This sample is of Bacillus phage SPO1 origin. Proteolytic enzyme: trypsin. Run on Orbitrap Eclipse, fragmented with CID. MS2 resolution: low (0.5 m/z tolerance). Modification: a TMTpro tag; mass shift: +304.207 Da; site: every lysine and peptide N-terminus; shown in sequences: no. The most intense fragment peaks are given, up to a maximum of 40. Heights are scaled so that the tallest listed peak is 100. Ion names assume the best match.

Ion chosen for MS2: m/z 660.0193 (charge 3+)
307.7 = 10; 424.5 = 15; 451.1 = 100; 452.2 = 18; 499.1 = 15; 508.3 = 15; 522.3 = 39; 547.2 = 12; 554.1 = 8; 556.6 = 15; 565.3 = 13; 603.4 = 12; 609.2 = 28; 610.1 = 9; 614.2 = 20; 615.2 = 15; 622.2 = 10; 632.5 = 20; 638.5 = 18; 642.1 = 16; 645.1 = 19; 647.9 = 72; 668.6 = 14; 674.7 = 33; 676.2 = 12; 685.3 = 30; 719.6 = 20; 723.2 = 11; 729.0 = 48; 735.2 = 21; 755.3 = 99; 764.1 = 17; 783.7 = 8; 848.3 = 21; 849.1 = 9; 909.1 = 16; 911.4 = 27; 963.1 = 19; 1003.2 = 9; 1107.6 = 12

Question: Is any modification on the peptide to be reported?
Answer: Yes, the peptide is modified: oxidation on M1 and oxidation on M10.

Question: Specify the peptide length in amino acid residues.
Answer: 13 amino acid residues.

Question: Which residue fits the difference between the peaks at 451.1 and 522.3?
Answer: The gap amounts to 71.2; the matching residue is alanine (A) at residue mass 71.0.

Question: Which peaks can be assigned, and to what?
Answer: 451.1 y1 +K, 522.3 y2 +A, 609.2 y3 +S, 508.3 y7^2, 622.2 y9^2 +ID, 565.3 b2 +M[Oxidation]L, 735.2 b4 +VA, 848.3 b5 +I, 1107.6 b8 +DGS, 554.1 b8^2, 685.3 b10^2 +DM[Oxidation], 729.0 b11^2 +S, 547.2 b2-H2O, 676.2 b10-H2O^2, 755.3 b12-H2O^2, 764.1 y12^2 or b12^2, 610.1 y3 isotope, 849.1 b5 isotope

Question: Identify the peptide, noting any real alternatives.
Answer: M[Oxidation]LVAIDGSDM[Oxidation]SAK
Chance of being right: 99%
Runners-up: none found

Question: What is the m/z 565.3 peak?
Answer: The ion b2 accounts for m/z 565.3: the first 2 residues (ML), charge 1+.